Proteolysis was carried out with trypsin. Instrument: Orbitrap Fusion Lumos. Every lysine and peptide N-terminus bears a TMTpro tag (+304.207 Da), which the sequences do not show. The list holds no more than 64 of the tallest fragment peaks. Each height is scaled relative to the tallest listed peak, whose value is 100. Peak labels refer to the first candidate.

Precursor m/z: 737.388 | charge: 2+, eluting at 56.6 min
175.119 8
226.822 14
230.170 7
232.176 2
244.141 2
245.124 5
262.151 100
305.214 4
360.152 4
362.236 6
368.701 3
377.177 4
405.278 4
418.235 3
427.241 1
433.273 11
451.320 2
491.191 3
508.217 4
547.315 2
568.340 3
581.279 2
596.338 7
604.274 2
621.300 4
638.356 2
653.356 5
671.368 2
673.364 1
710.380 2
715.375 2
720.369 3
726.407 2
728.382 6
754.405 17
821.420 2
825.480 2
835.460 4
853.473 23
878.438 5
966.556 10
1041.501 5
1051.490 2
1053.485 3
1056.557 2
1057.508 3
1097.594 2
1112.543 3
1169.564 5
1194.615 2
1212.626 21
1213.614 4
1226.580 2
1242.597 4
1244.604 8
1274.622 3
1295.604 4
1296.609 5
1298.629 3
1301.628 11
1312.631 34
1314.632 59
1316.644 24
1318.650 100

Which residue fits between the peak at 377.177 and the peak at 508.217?
gap=131.040; residue=methionine (M); residue mass=131.040

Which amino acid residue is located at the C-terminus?
Arginine, symbol R.

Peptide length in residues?
It has 11 residues.

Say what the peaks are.
175.119 y1+, 244.141 y2-H2O+, 245.124 y2-NH3+, 262.151 y2+, 305.214 intact tag, 360.152 y3-NH3+, 362.236 b1+, 377.177 y3+, 405.278 a2+, 433.273 b2+, 491.191 y4-NH3+, 508.217 y4+, 568.340 a3+, 596.338 b3+, 604.274 y5-NH3+, 621.300 y5+, 653.356 b4+, 720.369 y6+, 726.407 a5+, 728.382 p-H2O++, 754.405 b5+, 821.420 y7+, 825.480 a6+, 835.460 b6-H2O+, 853.473 b6+, 878.438 y8+, 966.556 b7+, 1041.501 y9+, 1097.594 b8+, 1112.543 y10+, 1194.615 b9-H2O+, 1212.626 b9+

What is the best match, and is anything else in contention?
GAYGTVIMDSR (confidence 99%)

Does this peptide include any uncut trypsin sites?
It has none.

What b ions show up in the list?
b1, b2, b3, b4, b5, b6, b7, b8 and b9.